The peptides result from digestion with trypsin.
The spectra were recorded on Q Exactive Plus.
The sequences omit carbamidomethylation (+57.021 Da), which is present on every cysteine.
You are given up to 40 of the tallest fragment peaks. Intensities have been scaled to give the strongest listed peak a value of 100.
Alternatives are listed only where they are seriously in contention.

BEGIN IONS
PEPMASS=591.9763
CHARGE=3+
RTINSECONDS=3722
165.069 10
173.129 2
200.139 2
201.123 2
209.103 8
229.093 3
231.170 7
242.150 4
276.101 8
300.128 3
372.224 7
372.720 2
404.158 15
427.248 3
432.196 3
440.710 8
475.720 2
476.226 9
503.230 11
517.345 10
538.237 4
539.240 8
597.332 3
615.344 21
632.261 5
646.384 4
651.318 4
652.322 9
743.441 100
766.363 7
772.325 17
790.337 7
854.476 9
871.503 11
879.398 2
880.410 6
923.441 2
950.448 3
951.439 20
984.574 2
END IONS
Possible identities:
1. M(ox)QQVEASLQPETLRK (99%)
PTMs: oxidation on M1; Error: -1.1 ppm; Share of listed intensity explained: 61%; Measured neutral mass: 1772.907 Da
Assigned peaks:
  173.13 internal-SL-CO
  200.14 y3-NH3++
  201.12 internal-SL
  242.15 internal-LQ
  276.10 b2
  372.22 y6++
  404.16 b3
  427.25 y7-H2O++
  503.23 b4
  517.35 y4
  597.33 internal-PETLR
  632.26 b5
  646.38 y5
  743.44 y6
  772.33 b7-H2O
  790.34 b7
  854.48 y7-NH3
  871.50 y7
  984.57 y8